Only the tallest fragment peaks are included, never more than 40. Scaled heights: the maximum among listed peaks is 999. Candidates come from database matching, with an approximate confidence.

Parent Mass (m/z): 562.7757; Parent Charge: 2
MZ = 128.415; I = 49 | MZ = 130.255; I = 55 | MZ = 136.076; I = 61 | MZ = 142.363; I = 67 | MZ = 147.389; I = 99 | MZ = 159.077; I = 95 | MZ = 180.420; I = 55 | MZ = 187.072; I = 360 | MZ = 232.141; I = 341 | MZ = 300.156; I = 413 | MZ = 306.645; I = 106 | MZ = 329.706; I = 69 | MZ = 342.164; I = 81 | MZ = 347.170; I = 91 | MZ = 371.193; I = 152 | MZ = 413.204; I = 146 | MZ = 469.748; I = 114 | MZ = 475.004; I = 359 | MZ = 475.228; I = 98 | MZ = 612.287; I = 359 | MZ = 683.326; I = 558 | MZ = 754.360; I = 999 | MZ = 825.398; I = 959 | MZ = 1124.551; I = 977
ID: DALAAAHQDGR, 99%
Modifications: none
Calculated mass: 1123.5370 Da
Error: -0.2 ppm
Matched intensity: 88%
Bonds covered: 8 of 10
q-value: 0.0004
From protein: Phosphoacetylglucosamine mutase (LOC113495499, A0A7E5VP73)
Measured neutral mass: 1123.537 Da
Peak labels: 159.077 [a2] | 187.072 [b2] | 232.141 [y2] | 300.156 [b3] | 306.645 [y5(2+)] | 342.164 [y6(2+)] | 347.170 [y3] | 371.193 [b4] | 413.204 [y8(2+)] | 469.748 [y9(2+)] | 475.228 [y4] | 612.287 [y5] | 683.326 [y6] | 754.360 [y7] | 825.398 [y8] | 1124.551 [precursor]

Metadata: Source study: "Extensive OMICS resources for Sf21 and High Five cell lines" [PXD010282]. Species listed for the study: Spodoptera frugiperda and Trichoplusia ni. The sample: strain: High Five; material: cells; extract: tryptic peptides, high pH reversed-phase prefractionated; method: MaxQuant Andromeda peak list, HCD FTMS. Proteins were digested with trypsin. The peak lists were processed by MaxQuant, which moves fragments of known charge to their 1+ m/z.